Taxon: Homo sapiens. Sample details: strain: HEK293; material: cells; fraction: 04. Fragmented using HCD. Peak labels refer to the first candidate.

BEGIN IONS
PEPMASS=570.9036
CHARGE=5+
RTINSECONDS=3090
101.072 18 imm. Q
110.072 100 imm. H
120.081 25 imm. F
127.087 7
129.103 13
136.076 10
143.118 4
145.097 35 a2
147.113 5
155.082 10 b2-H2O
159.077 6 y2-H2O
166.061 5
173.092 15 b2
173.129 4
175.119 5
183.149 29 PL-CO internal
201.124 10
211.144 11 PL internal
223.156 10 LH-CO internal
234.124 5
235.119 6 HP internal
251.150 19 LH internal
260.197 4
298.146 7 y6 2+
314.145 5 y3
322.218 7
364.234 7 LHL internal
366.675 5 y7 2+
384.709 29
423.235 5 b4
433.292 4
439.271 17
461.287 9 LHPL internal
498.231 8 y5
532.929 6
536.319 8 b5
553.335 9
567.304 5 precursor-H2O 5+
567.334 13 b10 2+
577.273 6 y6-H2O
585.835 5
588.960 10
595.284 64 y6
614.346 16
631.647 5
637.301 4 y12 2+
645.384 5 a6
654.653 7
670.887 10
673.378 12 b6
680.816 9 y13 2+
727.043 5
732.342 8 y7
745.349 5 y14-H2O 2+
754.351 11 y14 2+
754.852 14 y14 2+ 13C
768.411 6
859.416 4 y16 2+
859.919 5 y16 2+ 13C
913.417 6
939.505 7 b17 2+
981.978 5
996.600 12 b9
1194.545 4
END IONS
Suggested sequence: TALHLHPLLHPIFSGQDLQHPPSHGT
Confidence: 99%
Competing matches: none close
Elemental formula: C130H196N38O35; Precursor mass error: +3.2 ppm; Intensity explained: 70%; Cleavages seen: 14 of 25; Protein: G patch domain-containing protein 8 (GPATCH8, Q9UKJ3); Protein positions: 1477-1502; Species: Homo sapiens; Observed mass: 2849.482 Da